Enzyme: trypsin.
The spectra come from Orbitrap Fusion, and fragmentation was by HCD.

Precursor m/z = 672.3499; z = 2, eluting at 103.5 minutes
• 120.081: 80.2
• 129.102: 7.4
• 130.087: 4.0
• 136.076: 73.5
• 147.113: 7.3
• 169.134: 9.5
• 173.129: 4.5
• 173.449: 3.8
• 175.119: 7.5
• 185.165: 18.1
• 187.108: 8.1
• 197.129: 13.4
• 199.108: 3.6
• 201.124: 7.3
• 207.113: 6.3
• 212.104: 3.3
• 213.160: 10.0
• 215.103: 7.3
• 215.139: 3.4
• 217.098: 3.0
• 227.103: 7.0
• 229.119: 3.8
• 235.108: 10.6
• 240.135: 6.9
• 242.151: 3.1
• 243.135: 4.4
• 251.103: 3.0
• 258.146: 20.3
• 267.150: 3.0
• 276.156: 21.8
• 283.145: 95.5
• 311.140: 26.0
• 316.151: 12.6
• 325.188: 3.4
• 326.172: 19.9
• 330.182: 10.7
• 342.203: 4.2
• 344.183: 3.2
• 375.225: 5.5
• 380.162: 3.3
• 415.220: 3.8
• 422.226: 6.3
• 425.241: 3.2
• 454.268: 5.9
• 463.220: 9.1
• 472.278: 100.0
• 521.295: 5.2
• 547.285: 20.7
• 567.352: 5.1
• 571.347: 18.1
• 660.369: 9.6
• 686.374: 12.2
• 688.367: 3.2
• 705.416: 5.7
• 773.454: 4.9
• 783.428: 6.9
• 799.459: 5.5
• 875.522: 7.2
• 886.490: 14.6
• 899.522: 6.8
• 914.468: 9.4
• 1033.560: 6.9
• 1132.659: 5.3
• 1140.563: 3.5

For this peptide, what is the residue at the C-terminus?
K (lysine).

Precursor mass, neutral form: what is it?
Result 1342.685 Da; calc: (m/z − 1.00728) × 2.

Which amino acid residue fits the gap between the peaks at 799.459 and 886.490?
Gap 87.031: serine (S), residue mass 87.032.

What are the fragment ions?
immonium F = 120.081 | y1-H2O = 129.102 | y1-NH3 = 130.087 | immonium Y = 136.076 | y1 = 147.113 | internal-VP-CO = 169.134 | internal-SI-CO = 173.129 | internal-DV-CO = 187.108 | internal-VP = 197.129 | internal-SI = 201.124 | internal-FS-CO = 207.113 | internal-DV = 215.103 | internal-FS-H2O = 217.098 | internal-ID = 229.119 | internal-FS = 235.108 | y2-H2O = 258.146 | y2 = 276.156 | a2 = 283.145 | b2 = 311.140 | internal-SID = 316.151 | internal-PVE = 326.172 | y3 = 375.225 | internal-SIDV = 415.220 | internal-IDVP = 425.241 | y4-H2O = 454.268 | internal-FSID = 463.220 | y4 = 472.278 | y5 = 571.347 | y6 = 686.374 | y7 = 799.459 | y8 = 886.490 | y9 = 1033.560

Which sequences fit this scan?
FYFSIDVPVEK
Estimated confidence: 99%